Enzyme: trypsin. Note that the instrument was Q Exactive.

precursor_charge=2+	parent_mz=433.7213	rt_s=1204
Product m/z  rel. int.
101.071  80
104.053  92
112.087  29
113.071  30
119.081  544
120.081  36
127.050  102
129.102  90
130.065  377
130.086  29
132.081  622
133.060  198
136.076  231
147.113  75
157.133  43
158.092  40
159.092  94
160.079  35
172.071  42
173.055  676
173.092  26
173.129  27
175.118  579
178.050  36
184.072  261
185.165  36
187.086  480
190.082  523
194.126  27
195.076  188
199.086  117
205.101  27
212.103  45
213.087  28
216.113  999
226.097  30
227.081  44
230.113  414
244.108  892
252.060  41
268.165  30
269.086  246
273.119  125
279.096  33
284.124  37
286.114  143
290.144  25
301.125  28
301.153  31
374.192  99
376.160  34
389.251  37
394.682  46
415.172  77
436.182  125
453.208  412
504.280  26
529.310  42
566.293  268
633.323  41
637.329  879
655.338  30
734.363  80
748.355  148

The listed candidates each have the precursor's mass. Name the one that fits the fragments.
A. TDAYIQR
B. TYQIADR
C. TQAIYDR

C

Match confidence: almost certain, 98%
Peak assignments:
637.329 y5
175.118 y1
230.113 b2
453.208 y3
566.293 y4
136.076 Imm-Y
748.355 y6-NH3
273.119 y2-NH3
436.182 y3-NH3
374.192 y6-H2O 2+
101.071 Imm-Q
212.103 b2-H2O
158.092 y1-NH3
284.124 b3-NH3
301.153 b3
112.087 Imm-R-NH3
213.087 b2-NH3
290.144 y2